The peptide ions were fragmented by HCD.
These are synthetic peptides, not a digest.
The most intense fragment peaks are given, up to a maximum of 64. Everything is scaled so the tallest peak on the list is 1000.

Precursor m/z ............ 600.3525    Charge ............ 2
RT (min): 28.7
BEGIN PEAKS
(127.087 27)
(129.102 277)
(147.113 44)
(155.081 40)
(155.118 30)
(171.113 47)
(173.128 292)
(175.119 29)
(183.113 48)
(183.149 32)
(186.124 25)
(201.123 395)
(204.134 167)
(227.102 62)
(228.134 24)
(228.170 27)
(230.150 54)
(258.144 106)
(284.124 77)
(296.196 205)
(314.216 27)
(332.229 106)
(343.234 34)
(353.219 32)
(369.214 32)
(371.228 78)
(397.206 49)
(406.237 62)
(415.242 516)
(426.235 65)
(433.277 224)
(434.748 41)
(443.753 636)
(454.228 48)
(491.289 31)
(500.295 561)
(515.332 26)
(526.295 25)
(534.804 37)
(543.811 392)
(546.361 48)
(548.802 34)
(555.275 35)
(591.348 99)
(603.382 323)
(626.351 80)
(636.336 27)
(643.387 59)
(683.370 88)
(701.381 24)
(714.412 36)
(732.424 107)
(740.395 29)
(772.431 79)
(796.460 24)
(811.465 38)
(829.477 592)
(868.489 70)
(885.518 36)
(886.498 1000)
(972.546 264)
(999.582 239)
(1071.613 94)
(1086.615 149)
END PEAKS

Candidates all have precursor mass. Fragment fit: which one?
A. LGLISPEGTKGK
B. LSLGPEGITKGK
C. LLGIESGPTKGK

B (LSLGPEGITKGK). Tally of matched b and y ions: 8 for A, 17 for B and 7 for C.

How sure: confident, 99%
Matched peaks:
  886.498 y9
  443.753 y9^2+
  829.477 y8
  500.295 y10^2+
  415.242 y8^2+
  201.123 b2
  543.811 y11^2+
  603.382 y6
  173.128 a2
  129.102 y1-H2O
  999.582 y10
  433.277 y4
  296.196 b3-H2O
  204.134 y2
  1086.615 y11
  732.424 y7
  332.229 y3
  258.144 SLG internal
  591.348 precursor-H2O^2+
  626.351 PEGITK internal
  371.228 b4
  284.124 GPE internal
  406.237 y8-H2O^2+
  227.102 PE internal
  230.150 TK internal
  397.206 LGPE internal
  546.361 y5
  183.113 b2-H2O
  171.113 LG internal
  147.113 y1
  434.748 y9-H2O^2+
  155.081 GP internal
  811.465 y8-H2O
  534.804 y11-H2O^2+
  714.412 y7-H2O
  343.234 a4
  353.219 b4-H2O
  491.289 y10-H2O^2+
  636.336 b7-H2O
  127.087 GP-CO internal
  314.216 y3-H2O
  186.124 y2-H2O